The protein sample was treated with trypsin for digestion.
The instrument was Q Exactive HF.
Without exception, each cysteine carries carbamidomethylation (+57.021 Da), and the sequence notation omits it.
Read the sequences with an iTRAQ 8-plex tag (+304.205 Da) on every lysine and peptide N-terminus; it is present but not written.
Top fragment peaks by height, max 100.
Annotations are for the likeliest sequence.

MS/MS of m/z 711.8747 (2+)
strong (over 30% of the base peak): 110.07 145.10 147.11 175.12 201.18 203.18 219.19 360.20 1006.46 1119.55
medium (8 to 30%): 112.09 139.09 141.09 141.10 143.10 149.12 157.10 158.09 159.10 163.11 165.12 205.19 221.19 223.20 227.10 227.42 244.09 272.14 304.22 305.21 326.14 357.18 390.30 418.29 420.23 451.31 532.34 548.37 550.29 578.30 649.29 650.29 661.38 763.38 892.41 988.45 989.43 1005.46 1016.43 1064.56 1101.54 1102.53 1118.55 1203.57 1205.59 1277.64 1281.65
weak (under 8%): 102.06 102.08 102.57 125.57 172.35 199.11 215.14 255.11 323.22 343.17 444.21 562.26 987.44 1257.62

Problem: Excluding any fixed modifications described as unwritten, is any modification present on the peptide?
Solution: None.

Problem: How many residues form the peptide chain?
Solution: 10 amino acid residues.

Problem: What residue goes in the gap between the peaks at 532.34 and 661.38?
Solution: Spacing 129.04 -> glutamate (E), residue mass 129.04.

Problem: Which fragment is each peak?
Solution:
175.12	y1 +R
360.20	y3 +AN
562.26	y5 +SD
649.29	y6 +S
1005.46	y9 +NEL
418.29	b1 +L
532.34	b2 +N
661.38	b3 +E
158.09	y1-NH3
272.14	y2-NH3
343.17	y3-NH3
987.44	y9-H2O
988.45	y9-NH3
390.30	a1
357.18	internal NEL
444.21	internal NELS
102.06	immonium E
112.09	immonium R-NH3

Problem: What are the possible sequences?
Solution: LNELSSDANR (confidence 99%)

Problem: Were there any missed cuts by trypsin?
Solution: It has none.

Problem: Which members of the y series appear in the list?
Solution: y1, y3, y5, y6 and y9.

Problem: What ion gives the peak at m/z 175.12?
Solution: m/z 175.12 represents y1, namely the last residue (R), charge 1+.